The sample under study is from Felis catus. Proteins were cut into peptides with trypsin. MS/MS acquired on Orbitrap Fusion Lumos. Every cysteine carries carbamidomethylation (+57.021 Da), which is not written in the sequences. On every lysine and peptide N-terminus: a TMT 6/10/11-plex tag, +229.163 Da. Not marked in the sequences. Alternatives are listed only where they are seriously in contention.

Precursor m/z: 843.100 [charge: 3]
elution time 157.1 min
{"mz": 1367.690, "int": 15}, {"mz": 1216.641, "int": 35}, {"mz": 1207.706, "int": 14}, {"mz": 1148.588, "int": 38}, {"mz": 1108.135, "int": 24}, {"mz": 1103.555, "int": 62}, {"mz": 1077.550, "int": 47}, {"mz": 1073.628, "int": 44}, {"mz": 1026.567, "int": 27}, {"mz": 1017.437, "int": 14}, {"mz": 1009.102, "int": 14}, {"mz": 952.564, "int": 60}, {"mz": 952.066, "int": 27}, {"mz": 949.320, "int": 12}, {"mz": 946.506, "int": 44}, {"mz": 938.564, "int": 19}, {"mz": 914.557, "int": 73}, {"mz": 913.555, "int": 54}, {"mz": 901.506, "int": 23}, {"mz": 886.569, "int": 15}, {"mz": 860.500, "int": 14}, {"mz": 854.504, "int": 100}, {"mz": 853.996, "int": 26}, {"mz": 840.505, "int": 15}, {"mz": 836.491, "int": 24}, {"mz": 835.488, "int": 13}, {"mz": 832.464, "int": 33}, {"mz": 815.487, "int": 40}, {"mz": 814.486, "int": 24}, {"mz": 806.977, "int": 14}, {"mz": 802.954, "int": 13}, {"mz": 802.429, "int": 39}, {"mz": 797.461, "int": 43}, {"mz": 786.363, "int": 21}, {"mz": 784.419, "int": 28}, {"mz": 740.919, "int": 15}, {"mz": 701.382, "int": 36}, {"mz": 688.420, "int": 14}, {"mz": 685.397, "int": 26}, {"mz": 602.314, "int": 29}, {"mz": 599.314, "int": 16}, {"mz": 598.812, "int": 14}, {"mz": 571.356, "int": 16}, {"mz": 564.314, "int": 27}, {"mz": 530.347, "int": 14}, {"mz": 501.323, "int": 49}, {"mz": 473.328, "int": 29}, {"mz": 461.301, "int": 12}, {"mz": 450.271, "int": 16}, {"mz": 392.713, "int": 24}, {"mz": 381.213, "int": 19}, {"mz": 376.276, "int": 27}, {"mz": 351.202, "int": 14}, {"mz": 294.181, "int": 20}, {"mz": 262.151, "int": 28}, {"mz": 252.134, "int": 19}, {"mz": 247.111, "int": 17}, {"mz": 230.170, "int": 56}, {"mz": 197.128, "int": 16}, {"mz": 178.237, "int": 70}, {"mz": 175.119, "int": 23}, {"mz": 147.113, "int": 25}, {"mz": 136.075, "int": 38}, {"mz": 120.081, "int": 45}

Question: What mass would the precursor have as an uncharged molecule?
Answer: Result 2526.278 Da; calc: (m/z − 1.00728) × 3.

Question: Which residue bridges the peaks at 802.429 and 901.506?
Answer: A difference of 99.077 is observed; it matches valine (V), residue mass 99.068.

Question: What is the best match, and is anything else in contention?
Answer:
1. GWEVTVSDLYAMNFNPVISR, 0.99

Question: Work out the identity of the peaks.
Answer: F immonium 120.081, Y immonium 136.075, y1 175.119, intact tag 230.170, y2 262.151, y5 571.356, b3 602.314, y6 685.397, b4 701.382, b5-H2O 784.419, b5 802.429, y7 832.464, b6 901.506, y8 946.506, y9 1077.550, b8 1103.555, y10 1148.588, b9 1216.641
Further peaks fit a co-eluting peptide: LLETAGVPPGVVNIVFGTGPK, 3+, precursor 841.84. Ions: y1 376.276, y2 473.328, y3 530.347, y5 688.420, b6 814.486, y6 835.488, b7 913.555